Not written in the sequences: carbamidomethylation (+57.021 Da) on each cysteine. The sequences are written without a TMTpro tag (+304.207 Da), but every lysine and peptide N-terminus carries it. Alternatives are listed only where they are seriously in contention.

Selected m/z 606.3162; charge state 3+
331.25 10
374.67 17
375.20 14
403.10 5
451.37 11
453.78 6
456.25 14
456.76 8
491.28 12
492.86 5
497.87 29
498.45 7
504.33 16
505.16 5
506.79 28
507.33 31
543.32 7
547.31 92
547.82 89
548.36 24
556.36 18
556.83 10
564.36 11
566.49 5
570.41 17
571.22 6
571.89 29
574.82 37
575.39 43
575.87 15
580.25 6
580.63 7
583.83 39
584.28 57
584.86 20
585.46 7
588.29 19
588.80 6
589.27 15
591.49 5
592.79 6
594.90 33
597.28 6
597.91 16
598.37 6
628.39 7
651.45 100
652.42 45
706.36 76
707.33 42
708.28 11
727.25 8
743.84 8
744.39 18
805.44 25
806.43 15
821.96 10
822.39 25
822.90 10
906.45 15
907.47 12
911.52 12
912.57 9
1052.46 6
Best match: AAGFPYTVTNCGVR (prob. 99%)
Modifications: only the fixed ones
Mass error: +0.3 ppm
Explained intensity: 52%
Bond coverage: 8 of 13
Taxon: Streptomyces formicae
Precursor neutral mass: 1815.927 Da
Residues whose order the peaks leave open: A1-G3, P5-Y6, T9-N10, G12-V13
Labelled peaks: y(3) = 331.25; y(7)(2+) = 403.10; y(8)(2+) = 453.78; y(4) = 491.28; b(7)-H2O(2+) = 497.87; b(3) = 504.33; b(3) isotope = 505.16; b(7)(2+) = 506.79; b(8)-H2O(2+) = 547.31; b(8)(2+) = 556.36; y(10)(2+) = 584.28; y(5)-NH3 = 588.29; b(9)-H2O(2+) = 597.91; b(4) = 651.45; b(4) isotope = 652.42; y(6) = 706.36; y(6) isotope = 707.33; b(11)(2+) = 743.84; y(7) = 805.44; y(7) isotope = 806.43; b(13)(2+) = 822.39; y(8) = 906.45; b(6) = 911.52; b(6) isotope = 912.57

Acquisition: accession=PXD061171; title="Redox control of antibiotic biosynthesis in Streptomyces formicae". The material is from Streptomyces formicae. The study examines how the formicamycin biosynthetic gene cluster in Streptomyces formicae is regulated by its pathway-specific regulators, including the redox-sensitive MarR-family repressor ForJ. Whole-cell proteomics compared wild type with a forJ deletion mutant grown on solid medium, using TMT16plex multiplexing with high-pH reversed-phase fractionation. Recorded for this sample: material: whole-cell biomass; medium: SFM agar; time: 5 days growth. Protease for the digest: trypsin. Instrument = Orbitrap Eclipse; fragmentation = CID. Low-resolution MS/MS; allow 0.5 m/z on fragment masses.